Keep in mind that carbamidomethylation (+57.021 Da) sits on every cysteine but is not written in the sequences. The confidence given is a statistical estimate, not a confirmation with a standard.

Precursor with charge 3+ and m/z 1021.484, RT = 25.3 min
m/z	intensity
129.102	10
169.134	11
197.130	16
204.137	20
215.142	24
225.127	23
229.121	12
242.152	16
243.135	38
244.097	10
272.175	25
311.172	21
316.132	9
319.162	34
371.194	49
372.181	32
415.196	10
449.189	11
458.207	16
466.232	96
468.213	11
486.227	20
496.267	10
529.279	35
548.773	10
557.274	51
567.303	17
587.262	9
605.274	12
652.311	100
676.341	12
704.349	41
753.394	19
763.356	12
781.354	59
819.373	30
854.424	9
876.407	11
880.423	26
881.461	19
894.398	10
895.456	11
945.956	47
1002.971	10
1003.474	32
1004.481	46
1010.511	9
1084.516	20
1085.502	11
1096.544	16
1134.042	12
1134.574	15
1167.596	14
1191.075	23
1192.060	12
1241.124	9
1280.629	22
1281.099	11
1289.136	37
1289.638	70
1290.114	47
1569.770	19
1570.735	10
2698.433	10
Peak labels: 272.175 y2, 496.267 y4, 567.303 y5, 753.394 y7, 881.461 y8, 1096.544 y10, 548.773 y10++, 1167.596 y11, 1569.770 y15, 945.956 y18++, 1002.971 y19++, 1084.516 y20++, 1134.042 y21++, 1191.075 y22++, 1289.136 y24++, 243.135 b2, 372.181 b3, 486.227 b4, 895.456 b8, 1280.629 y24-NH3++, 225.127 b2-H2O, 468.213 b4-H2O, 215.142 a2, 311.172 NPV internal, 415.196 ASQQ internal, 1289.638 y24++ iso1
Proposed peptide: (fo)-TLENPVNVYNPSHSDSLASQQSVASHPR
Conf.: 0.70
Lower-ranked matches: T(fo)LENPVNVYNPSHSDSLASQQSVASHPR (prob. 0.10)
Measured neutral mass: 3061.430 Da

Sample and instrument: The sample under study is from Homo sapiens. Recorded for this sample: strain: LNCaP; material: cells; health: prostate cancer; genotype: overexpression of Flag-VDAC1; treatment: anti-Flag pull-down of VDAC1; extract: anti-Flag immunoprecipitate, gel bands. The proteins had been digested by trypsin. Peptides were fragmented with HCD and the spectra were recorded on Q Exactive HF.